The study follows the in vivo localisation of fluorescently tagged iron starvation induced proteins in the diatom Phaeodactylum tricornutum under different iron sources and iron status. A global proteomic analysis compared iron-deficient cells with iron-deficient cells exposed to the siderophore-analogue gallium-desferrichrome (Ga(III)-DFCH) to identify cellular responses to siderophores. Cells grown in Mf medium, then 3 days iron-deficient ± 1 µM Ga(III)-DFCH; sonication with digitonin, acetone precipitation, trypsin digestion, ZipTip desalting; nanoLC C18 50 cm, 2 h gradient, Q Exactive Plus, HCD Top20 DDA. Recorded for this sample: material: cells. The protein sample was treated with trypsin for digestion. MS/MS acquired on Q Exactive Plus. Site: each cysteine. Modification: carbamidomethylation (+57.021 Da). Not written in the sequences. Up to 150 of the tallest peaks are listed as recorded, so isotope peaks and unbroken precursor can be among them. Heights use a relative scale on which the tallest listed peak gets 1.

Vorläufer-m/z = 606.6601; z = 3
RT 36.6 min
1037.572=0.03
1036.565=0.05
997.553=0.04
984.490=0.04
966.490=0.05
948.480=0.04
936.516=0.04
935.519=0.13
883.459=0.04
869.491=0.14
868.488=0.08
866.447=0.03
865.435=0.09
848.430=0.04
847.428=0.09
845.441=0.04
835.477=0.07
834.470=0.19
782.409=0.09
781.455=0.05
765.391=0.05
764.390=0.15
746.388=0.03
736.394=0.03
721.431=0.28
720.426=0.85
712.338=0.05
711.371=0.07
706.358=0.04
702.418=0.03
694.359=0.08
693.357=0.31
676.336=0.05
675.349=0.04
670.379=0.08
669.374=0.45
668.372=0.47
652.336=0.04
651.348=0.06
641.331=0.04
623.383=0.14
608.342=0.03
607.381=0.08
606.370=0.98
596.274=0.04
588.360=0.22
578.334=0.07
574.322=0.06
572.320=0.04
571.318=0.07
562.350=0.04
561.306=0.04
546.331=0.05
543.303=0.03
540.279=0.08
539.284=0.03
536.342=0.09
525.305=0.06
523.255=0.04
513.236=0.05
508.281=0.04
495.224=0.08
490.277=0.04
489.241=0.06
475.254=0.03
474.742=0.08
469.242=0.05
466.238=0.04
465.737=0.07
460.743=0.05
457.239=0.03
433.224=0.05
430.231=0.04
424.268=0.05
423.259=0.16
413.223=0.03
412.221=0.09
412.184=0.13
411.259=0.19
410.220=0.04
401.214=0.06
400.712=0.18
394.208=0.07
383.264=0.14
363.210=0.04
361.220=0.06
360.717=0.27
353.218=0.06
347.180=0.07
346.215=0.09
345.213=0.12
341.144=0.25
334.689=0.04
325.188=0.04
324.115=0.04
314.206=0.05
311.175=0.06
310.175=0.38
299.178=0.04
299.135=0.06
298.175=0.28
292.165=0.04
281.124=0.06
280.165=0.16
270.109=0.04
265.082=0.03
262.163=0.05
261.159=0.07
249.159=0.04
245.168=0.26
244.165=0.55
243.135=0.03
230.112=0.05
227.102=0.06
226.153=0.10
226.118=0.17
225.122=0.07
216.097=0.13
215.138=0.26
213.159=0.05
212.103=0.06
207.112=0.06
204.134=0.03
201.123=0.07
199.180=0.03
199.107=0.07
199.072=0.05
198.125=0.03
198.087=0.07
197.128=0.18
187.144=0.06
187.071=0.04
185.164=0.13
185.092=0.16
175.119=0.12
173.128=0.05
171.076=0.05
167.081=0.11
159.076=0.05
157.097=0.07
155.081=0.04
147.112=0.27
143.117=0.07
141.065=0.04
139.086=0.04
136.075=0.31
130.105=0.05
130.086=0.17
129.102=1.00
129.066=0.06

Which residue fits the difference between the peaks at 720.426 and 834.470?
Gap: 114.044 | Match: asparagine (N) | Residue mass: 114.043

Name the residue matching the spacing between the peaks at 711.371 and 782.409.
The gap equals 71.038 and corresponds to alanine (A), which has a residue mass of 71.037.

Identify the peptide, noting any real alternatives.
{"ELKPQDATTNPSLIYK": "99%"}

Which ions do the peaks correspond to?
y1-H2O at 129.102 | y1-NH3 at 130.086 | y1-H2O 13C at 130.105 | imm. Y at 136.075 | y1 at 147.112 | a2 at 215.138 | b2-H2O at 225.122 | b2 at 243.135 | int PSL-H2O at 280.165 | int NPS-H2O at 281.124 | y2-H2O at 292.165 | int PSL at 298.175 | int NPS at 299.135 | int PSL 13C at 299.178 | y2 at 310.175 | int SLI at 314.206 | int PQD at 341.144 | b6-H2O^2 at 347.180 | b3-H2O at 353.218 | y6^2 at 360.717 | y6^2 13C at 361.220 | int PSLI at 411.259 | int PQDA at 412.184 | int NPSL at 412.221 | int NPSL 13C at 413.223 | y3 at 423.259 | b8-H2O^2 at 433.224 | int KPQD at 469.242 | y4 at 536.342 | int PSLIY at 574.322 | b5-H2O at 578.334 | b6-H2O at 693.357 | b6-H2O 13C at 694.359 | y6-H2O at 702.418 | b6 at 711.371 | y6 at 720.426 | y6 13C at 721.431 | b14-NH3^2 at 746.388 | b7-H2O at 764.390 | b7-H2O 13C at 765.391 | b7 at 782.409 | y7 at 834.470 | y7 13C at 835.477 | b8-H2O at 865.435 | b8 at 883.459 | y8 at 935.519 | y8 13C at 936.516 | b9-H2O at 966.490 | b9 at 984.490 | y9 at 1036.565 | y9 13C at 1037.572
Another precursor seems to contribute: LTQSLPPGLER, charge 2, m/z 605.84; its peaks: y1 at 175.119 | b4 at 430.231 | y5 at 571.318 | y6 at 668.372 | y7 at 781.455 | y8 at 868.488